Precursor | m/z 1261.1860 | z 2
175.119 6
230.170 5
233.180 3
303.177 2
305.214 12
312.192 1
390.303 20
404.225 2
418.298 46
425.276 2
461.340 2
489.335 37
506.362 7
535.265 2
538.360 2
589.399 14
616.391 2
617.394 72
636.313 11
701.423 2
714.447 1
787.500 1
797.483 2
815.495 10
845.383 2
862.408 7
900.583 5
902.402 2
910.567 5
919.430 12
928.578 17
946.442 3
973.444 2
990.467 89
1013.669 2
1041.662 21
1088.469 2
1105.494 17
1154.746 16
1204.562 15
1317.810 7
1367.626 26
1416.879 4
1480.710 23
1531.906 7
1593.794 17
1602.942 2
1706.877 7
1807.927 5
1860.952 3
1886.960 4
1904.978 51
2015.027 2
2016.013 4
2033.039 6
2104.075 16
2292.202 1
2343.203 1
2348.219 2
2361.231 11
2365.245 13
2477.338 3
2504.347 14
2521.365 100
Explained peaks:
2521.365 → parent
990.467 → y9
617.394 → b3
1904.978 → y17
418.298 → b1
489.335 → b2
1367.626 → y12
1480.710 → y13
1041.662 → b7
390.303 → a1
1593.794 → y14
1105.494 → y10
928.578 → b6
1154.746 → b8
2104.075 → y19
1204.562 → y11
589.399 → a3
919.430 → y8
305.214 → intact tag
636.313 → y5
815.495 → b5
1706.877 → y15
1317.810 → b9
1531.906 → b11
862.408 → y7
2033.039 → y18
175.119 → y1
900.583 → a6
910.567 → b6-H2O
1807.927 → y16
1416.879 → b10
2016.013 → y18-NH3
1886.960 → y17-H2O
902.402 → y8-NH3
535.265 → y4
1088.469 → y10-NH3
425.276 → int(PTLL)
973.444 → y9-NH3
701.423 → int(PTLLLY)
797.483 → b5-H2O
404.225 → y3
461.340 → a2
1602.942 → b12
2015.027 → y18-H2O
538.360 → int(PTLLL)
1013.669 → a7
845.383 → y7-NH3
303.177 → y2
312.192 → int(PTL)
787.500 → a5
714.447 → b4
Candidate: [+304.2071]-IAQPTLLLYVDAGPETMTQR
Confidence in the match: 99%
Theoretical neutral mass: 2520.3583 Da | Explained intensity: 92% | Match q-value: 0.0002 | Stretches of unproven order: P14-E15

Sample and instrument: The sample comes from Rattus norvegicus. Experimental condition: material: hippocampus; time: young adult (8 weeks old at start); tmt mix: ethanol gavage and water gavage rats; fraction: 9. The peptides come from proteins digested with trypsin. Acquisition was done on Q Exactive HF.